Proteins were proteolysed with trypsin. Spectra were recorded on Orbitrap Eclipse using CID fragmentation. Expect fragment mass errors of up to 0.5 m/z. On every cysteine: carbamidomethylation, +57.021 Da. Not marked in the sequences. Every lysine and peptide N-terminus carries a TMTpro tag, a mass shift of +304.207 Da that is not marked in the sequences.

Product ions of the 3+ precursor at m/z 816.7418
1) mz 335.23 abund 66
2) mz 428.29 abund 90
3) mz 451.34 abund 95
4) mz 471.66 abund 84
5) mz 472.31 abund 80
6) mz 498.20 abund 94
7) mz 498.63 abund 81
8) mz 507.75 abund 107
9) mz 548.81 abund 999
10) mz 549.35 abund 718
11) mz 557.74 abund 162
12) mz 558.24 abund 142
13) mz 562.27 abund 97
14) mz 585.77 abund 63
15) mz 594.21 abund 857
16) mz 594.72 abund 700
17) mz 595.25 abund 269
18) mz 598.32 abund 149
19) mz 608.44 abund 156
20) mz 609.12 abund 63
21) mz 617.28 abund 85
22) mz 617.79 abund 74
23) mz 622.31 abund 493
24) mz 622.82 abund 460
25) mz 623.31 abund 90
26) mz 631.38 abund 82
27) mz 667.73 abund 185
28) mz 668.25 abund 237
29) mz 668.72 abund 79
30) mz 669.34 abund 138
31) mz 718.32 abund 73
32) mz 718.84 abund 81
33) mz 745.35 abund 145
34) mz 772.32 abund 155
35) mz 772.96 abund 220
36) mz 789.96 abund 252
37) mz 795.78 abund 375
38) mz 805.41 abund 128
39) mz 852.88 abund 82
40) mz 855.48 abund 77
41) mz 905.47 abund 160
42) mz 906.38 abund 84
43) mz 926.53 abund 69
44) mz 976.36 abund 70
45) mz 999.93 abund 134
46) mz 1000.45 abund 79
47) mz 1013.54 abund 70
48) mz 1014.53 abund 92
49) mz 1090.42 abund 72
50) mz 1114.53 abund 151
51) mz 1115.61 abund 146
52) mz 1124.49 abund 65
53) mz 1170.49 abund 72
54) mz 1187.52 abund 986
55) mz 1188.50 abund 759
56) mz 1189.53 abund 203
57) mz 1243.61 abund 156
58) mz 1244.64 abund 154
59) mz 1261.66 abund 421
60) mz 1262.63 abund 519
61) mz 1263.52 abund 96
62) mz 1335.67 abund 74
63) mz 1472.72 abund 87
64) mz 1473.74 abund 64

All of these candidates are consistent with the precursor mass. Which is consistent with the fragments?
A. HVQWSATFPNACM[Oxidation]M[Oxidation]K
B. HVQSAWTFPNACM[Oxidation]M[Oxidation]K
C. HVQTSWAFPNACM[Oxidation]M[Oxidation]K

Chosen: A (HVQWSATFPNACM[Oxidation]M[Oxidation]K).

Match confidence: 0.99
Marked peaks: {"b3²⁺": 335.23, "b4²⁺": 428.29, "y1": 451.34, "b5²⁺": 471.66, "b6²⁺": 507.75, "b7-H2O²⁺": 548.81, "b7²⁺": 557.74, "y7²⁺": 594.21, "y2": 598.32, "b8-H2O²⁺": 622.31, "b8²⁺": 631.38, "y8²⁺": 668.25, "y9²⁺": 718.32, "y3": 745.35, "b11²⁺": 772.32, "b12²⁺": 852.88, "b4": 855.48, "y4": 905.47, "y4 13C": 906.38, "y5": 976.36, "b14²⁺": 999.93, "b6": 1013.54, "y6": 1090.42, "b7": 1114.53, "y7-NH3": 1170.49, "y7": 1187.52, "y7 13C": 1188.50, "b8-H2O": 1243.61, "b8": 1261.66, "b10": 1472.72, "b10 13C": 1473.74}